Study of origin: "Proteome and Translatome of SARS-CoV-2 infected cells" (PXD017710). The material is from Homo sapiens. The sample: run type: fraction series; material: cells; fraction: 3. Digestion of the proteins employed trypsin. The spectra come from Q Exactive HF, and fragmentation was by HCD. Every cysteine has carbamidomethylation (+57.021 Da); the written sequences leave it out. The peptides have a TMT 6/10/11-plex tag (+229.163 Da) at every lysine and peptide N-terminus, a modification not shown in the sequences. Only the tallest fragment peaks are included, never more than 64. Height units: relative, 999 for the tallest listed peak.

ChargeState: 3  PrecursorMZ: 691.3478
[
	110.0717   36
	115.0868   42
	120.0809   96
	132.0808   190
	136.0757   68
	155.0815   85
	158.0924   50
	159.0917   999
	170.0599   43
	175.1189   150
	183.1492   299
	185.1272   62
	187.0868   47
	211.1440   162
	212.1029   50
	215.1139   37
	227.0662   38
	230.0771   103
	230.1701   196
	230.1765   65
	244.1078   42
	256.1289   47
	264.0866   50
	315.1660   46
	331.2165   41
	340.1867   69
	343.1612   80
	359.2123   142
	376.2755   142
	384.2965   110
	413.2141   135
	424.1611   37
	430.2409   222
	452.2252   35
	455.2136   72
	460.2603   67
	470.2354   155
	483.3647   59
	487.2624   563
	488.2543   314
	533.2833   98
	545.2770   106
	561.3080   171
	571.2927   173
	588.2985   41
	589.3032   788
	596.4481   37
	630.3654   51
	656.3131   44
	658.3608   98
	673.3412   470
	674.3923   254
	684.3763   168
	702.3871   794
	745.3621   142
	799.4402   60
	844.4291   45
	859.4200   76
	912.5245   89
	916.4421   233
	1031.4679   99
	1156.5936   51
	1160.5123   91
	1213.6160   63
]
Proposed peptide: EETLPLEDGWWGPGTR (confidence 0.99)
Elemental formula: C91[13C]4H139N22[15N]O29
Bonds covered: 13 of 15
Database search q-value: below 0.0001
Labelled peaks: internal-GP (155.0815); y1-NH3 (158.0924); immonium W (159.0917); y1 (175.1189); internal-LP-CO (183.1492); internal-LP (211.1440); internal-GPG (212.1029); intact tag (230.1701); internal-GW (244.1078); internal-PGT (256.1289); a1 (331.2165); internal-PLE (340.1867); b1 (359.2123); y4-NH3 (413.2141); y4 (430.2409); internal-PLED (455.2136); a2 (460.2603); y5-NH3 (470.2354); y5 (487.2624); b2 (488.2543); a3 (561.3080); b3-H2O (571.2927); b3 (589.3032); y6-NH3 (656.3131); y6 (673.3412); a4 (674.3923); b4-H2O (684.3763); b4 (702.3871); b5 (799.4402); y7 (859.4200); b6 (912.5245); y8 (916.4421); y9 (1031.4679); b8 (1156.5936); y10 (1160.5123); b9 (1213.6160)